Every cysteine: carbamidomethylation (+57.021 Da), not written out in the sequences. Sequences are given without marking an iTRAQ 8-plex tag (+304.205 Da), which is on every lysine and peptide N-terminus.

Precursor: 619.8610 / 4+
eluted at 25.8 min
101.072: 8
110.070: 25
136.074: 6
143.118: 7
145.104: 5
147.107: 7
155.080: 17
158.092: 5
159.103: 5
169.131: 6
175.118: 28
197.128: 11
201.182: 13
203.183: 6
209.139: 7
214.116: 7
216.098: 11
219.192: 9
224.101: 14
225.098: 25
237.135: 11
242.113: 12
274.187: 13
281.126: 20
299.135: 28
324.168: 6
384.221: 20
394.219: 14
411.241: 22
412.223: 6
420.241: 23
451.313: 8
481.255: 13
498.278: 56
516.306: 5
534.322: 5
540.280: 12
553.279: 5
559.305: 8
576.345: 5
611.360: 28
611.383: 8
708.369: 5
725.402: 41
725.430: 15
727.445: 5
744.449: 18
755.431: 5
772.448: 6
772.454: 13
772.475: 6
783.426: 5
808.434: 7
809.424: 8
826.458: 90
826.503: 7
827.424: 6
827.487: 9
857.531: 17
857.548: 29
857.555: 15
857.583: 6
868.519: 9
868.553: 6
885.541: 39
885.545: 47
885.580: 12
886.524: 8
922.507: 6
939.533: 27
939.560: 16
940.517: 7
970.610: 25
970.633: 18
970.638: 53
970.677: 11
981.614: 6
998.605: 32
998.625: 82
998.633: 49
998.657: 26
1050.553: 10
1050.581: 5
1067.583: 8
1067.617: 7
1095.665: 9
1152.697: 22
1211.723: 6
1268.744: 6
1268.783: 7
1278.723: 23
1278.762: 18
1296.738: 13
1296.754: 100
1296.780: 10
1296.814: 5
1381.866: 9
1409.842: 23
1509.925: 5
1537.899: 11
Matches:
  DRPVLIPGSGLQLTNISHVR (confident)
Chemical formula: C102[13C]7H186N33[15N]O31 | Calculated monoisotopic mass: 2475.4228 Da | Mass error: -3.2 ppm | Matched intensity: 58% | Bond coverage: 17 of 19 | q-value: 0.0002
Peak identities: Imm-Q at 101.07, Imm-H at 110.07, int(PG) at 155.08, y1-NH3 at 158.09, y1 at 175.12, int(PV) at 197.13, int(HV-CO) at 209.14, int(TN) at 216.10, int(PGS-H2O) at 224.10, int(SH) at 225.10, int(HV) at 237.14, int(PGS) at 242.11, y2 at 274.19, int(PGSG) at 299.14, int(SHV) at 324.17, y3-NH3 at 394.22, y3 at 411.24, b1 at 420.24, y4-NH3 at 481.26, y4 at 498.28, b2-NH3 at 559.31, b2 at 576.35, y5 at 611.36, y6-NH3 at 708.37, y6 at 725.40, b4-NH3 at 755.43, b4 at 772.45, y7-H2O at 808.43, y7-NH3 at 809.42, y7 at 826.46, a5 at 857.55, b5-NH3 at 868.52, b5 at 885.55, y8-NH3 at 922.51, y8 at 939.53, a6 at 970.63, b6-NH3 at 981.61, b6 at 998.63, y9-NH3 at 1050.58, y9 at 1067.58, b7 at 1095.67, b8 at 1152.70, b10-H2O at 1278.76, b10 at 1296.75, b11 at 1409.84, b12 at 1537.90

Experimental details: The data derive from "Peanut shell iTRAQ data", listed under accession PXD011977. The sample is from Arachis hypogaea. Recorded for this sample: run type: fraction series; material: shell; extract: high-pH reversed-phase peptide fraction; itraq channels: mixed treatment conditions. Protein digestion was performed with trypsin. Acquired on TripleTOF 5600.